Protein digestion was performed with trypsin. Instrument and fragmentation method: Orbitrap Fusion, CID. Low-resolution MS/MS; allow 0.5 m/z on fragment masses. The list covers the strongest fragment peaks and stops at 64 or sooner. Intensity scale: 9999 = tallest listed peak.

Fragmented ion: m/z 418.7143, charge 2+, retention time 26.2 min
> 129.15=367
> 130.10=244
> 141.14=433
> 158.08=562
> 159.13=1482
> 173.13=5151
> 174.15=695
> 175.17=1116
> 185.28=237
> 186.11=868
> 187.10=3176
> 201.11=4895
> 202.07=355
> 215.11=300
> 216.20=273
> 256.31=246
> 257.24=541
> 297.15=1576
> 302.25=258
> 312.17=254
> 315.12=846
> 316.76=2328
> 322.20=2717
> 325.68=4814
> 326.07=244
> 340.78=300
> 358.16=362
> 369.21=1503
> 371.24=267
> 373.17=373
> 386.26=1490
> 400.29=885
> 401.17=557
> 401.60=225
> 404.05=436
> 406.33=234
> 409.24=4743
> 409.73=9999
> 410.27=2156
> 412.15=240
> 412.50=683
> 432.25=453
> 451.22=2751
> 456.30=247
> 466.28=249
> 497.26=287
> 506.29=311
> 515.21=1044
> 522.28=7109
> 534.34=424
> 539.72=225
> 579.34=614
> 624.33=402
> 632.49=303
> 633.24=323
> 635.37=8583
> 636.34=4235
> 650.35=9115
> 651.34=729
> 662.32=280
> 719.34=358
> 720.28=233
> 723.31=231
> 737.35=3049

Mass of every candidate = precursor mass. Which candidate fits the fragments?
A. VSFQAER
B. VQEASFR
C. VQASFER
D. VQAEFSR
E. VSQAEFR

E
In terms of matched b and y ions, the counts are 7 for A, 7 for B, 6 for C, 5 for D and 13 for E.

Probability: 0.99
Identified fragments:
409.73,prec-H2O++
650.35,y5
522.28,y4
325.68,y5++
187.10,b2
737.35,y6
451.22,y3
322.20,y2
316.76,y5-H2O++
297.15,b3-H2O
369.21,b4-NH3 or y6++
386.26,b4
159.13,a2
175.17,y1
515.21,b5
315.12,b3
651.34,y5 iso1
158.08,y1-NH3
358.16,a4
719.34,y6-H2O
497.26,b5-H2O
662.32,b6